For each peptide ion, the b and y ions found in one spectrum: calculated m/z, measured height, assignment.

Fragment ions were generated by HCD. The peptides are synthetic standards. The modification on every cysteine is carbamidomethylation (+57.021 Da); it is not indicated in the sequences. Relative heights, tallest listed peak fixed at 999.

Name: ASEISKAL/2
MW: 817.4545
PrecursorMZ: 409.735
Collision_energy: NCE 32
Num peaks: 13
132.102 689 y1
159.076 470 b2
203.139 130 y2
266.179 40 y5++
288.119 160 b3
331.234 430 y3
401.203 20 b4
418.266 999 y4
531.350 559 y5
616.330 110 b6
660.393 240 y6
687.367 80 b7
747.425 130 y7

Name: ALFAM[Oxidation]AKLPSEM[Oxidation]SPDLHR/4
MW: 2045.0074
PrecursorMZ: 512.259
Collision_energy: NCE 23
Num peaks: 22
175.119 10 y1
185.128 140 b2
319.174 40 y5++
332.197 10 b3
362.690 10 y6++
395.517 20 y10+++
425.262 20 y3
436.208 30 y7++
548.601 70 y14+++
572.280 160 y15+++
592.772 90 y10++
621.307 999 b6
637.342 80 y5
649.314 20 y11++
658.997 60 y17+++
713.361 20 y12++
724.374 40 y6
748.880 50 y13++
822.398 70 y14++
857.916 30 y15++
862.486 10 b8
871.409 10 y7

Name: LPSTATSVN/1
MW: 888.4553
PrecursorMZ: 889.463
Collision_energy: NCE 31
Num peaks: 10
133.061 211 y1
211.144 478 b2
232.129 338 y2
399.224 338 b4
420.209 324 y4
470.261 999 b5
571.309 563 b6
658.341 605 b7
757.409 605 b8
776.378 703 y8

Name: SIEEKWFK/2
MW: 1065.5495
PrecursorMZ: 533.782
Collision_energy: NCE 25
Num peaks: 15
147.113 120 y1
201.123 400 b2
294.181 70 y2
330.166 70 b3
387.195 10 b6++
433.724 250 y6++
459.209 40 b4
480.261 90 y3
490.266 130 y7++
587.304 40 b5
608.355 110 y4
737.398 220 y5
773.383 50 b6
866.441 999 y6
920.451 90 b7

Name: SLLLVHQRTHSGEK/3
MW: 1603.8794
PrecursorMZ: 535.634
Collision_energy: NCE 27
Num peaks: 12
147.113 20 y1
201.123 240 b2
314.207 110 b3
420.209 20 y4
427.292 30 b4
471.741 40 y8++
540.271 190 y9++
589.805 310 y10++
646.347 539 y11++
702.889 999 y12++
729.894 40 b13++
759.431 20 y13++

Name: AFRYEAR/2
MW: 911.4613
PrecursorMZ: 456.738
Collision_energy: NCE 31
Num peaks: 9
175.119 659 y1
219.113 130 b2
246.156 999 y2
347.685 50 y5++
375.214 190 b3
421.219 60 y6++
538.262 470 y4
667.320 689 b5
738.357 180 b6

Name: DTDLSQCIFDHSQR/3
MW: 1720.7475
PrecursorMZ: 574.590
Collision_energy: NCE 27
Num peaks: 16
175.119 50 y1
217.082 260 b2
303.178 40 y2
332.109 260 b3
445.193 50 b4
527.268 100 y4
531.743 160 y8++
595.772 170 y9++
639.288 999 y10++
642.295 90 y5
695.830 400 y11++
753.344 799 y12++
789.364 150 y6
803.868 40 y13++
902.448 70 y7
1062.479 90 y8

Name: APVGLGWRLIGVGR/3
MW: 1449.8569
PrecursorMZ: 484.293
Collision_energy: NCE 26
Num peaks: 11
169.097 150 b2
268.166 40 b3
325.187 20 b4
388.230 30 y4
438.271 20 b5
478.793 30 y8++
507.304 200 y9++
563.846 90 y10++
592.357 999 y11++
641.891 749 y12++
690.417 160 y13++

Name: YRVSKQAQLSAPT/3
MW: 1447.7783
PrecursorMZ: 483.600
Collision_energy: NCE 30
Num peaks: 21
120.066 70 y1
217.118 999 y2
288.155 40 y3
317.687 130 b5++
320.172 80 b2
381.716 90 b6++
417.235 100 b7++
419.240 50 b3
472.264 110 y9++
481.264 130 b8++
488.271 30 y5
506.272 110 b4
515.780 60 y10++
537.806 120 b9++
581.322 100 b10++
616.841 470 b11++
634.367 170 b5
762.426 50 b6
833.463 60 b7
961.521 30 b8
1074.605 10 b9

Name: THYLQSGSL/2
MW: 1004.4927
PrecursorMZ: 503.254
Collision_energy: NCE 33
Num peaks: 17
110.071 50 immonium H
132.102 739 y1
219.134 569 y2
239.114 849 b2
276.155 30 y3
322.164 50 b5++
363.187 30 y4
365.680 30 b6++
394.190 10 b7++
402.177 999 b3
437.706 10 b8++
491.246 10 y5
515.261 430 b4
643.320 330 b5
730.352 100 b6
787.373 150 b7
874.405 120 b8

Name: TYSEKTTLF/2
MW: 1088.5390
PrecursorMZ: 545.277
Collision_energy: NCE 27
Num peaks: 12
166.086 394 y1
265.118 408 b2
279.170 56 y2
352.150 28 b3
494.753 28 y8++
609.361 56 y5
710.336 28 b6
738.403 70 y6
811.383 127 b7
825.435 999 y7
924.467 183 b8
988.499 42 y8

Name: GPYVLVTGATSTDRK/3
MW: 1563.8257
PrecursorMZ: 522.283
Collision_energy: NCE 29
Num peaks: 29
147.113 60 y1
152.111 10 y2++
155.081 549 b2
303.214 140 y2
303.664 30 y5++
318.145 509 b3
354.188 100 y6++
389.706 60 y7++
417.213 140 b4
418.217 170 y8++
468.741 589 y9++
518.275 619 y10++
519.289 150 y4
530.297 100 b5
574.817 999 y11++
606.321 250 y5
624.351 699 y12++
629.366 60 b6
705.883 569 y13++
707.368 300 y6
730.413 20 b7
754.409 10 y14++
778.405 100 y7
787.435 30 b8
835.427 360 y8
858.472 20 b9
936.474 589 y9
1035.543 150 y10
1148.627 60 y11

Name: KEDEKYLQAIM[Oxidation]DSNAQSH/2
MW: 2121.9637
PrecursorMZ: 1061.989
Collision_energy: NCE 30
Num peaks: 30
156.077 909 y1
243.109 999 y2
258.145 80 b2
371.167 300 y3
373.172 440 b3
442.204 280 y4
502.214 280 b4
556.247 200 y5
630.309 759 b5
643.279 729 y6
758.306 330 y7
793.373 500 b6
811.386 80 y14++
875.907 220 y15++
876.909 120 b15++
905.342 579 y8
906.457 629 b7
933.420 270 y16++
940.938 200 b16++
984.454 270 b17++
997.942 130 y17++
1018.426 340 y9
1034.515 589 b8
1089.463 509 y10
1105.552 430 b9
1217.521 190 y11
1218.636 470 b10
1330.606 190 y12
1480.699 90 b12
1493.669 70 y13